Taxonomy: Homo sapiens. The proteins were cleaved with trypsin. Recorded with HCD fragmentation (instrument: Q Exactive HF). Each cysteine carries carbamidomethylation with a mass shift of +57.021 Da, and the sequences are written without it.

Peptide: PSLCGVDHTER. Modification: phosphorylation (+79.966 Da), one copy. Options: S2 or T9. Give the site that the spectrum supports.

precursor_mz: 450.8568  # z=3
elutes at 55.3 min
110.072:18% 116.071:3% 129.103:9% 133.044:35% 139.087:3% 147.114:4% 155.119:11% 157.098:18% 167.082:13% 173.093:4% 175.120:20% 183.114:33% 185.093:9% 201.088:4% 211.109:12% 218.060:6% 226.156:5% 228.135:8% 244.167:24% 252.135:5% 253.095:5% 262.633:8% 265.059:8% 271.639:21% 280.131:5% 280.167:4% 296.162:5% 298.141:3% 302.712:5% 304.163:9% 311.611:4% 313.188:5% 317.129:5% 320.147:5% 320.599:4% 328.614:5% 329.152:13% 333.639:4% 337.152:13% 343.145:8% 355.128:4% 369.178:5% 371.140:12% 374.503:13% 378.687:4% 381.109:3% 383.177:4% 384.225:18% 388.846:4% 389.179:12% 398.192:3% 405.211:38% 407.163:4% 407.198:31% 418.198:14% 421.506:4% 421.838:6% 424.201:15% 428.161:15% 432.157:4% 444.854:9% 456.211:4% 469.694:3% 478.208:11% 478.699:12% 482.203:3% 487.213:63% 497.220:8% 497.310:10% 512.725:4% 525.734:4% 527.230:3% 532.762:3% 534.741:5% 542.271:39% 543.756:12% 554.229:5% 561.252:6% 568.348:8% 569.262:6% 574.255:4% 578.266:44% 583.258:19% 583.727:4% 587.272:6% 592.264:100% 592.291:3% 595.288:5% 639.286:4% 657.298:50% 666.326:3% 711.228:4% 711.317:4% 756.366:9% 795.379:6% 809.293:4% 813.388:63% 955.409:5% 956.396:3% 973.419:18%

Site = S2; peptide = PS[Phospho]LCGVDHTER. The site that agrees with y8++ at 487.213, y5 at 657.298 and y7 at 813.388 is S2 and not T9.

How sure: 0.99
Peak assignments: y1 +R = 175.120, y2 +E = 304.163, y3 +T = 405.211, y4 +H = 542.271, y4++ = 271.639, y5 +D = 657.298, y5++ = 329.152, y6 +V = 756.366, y6++ = 378.687, y7 +G = 813.388, y7++ = 407.198, y8 +C = 973.419, y8++ = 487.213, y9++ +L = 543.756, b2 +PS[Phospho] = 265.059, b7 = 809.293, y4-H2O++ = 262.633, y5-H2O = 639.286, y5-H2O++ = 320.147, y7-H2O = 795.379, y7-H2O++ = 398.192, y8-H2O = 955.409, y8-NH3 = 956.396, y8-H2O++ = 478.208, y8-NH3++ = 478.699, y10-H3PO4++ = 578.266, b2-H3PO4 = 167.082, b3-H3PO4 = 280.167, b5-H3PO4 = 497.220, b7-H3PO4 = 711.317, p-H3PO4+++ = 418.198, p-H2O+++ = 444.854, GV-CO internal = 129.103, GV internal = 157.098, CG internal = 218.060, DH internal = 253.095, CGV internal = 317.129, CGVD internal = 432.157, imm H = 110.072, imm C(cam) = 133.044